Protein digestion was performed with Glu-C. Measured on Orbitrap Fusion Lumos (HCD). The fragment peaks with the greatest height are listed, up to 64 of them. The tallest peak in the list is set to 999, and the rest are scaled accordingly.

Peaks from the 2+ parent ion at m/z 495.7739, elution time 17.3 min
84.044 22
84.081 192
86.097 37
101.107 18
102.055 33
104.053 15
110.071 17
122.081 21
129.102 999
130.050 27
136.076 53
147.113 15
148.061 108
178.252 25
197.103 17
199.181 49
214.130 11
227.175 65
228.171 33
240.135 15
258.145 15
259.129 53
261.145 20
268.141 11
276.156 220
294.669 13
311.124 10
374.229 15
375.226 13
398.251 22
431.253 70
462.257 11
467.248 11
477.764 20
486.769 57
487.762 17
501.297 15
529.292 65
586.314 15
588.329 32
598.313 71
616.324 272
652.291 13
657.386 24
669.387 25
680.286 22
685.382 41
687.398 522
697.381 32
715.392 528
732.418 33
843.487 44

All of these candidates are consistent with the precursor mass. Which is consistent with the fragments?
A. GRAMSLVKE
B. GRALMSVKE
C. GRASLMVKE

B - GRALMSVKE.

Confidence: 99%
Peaks accounted for:
ion	m/z
Imm-E-H2O	84.044
Imm-K-NH3	84.081
Imm-L/I	86.097
Imm-K	101.107
Imm-E	102.055
Imm-M	104.053
y_1-H2O	130.050
y_1	148.061
b_2-NH3	197.103
b_2	214.130
y_2-H2O	258.145
y_2-NH3	259.129
b_3-NH3	268.141
y_2	276.156
y_3	375.226
b_4	398.251
y_4	462.257
prec-H2O^2	486.769
a_5	501.297
b_5	529.292
a_6	588.329
b_6-H2O	598.313
b_6	616.324
a_7	687.398
b_7-H2O	697.381
b_7	715.392
b_8	843.487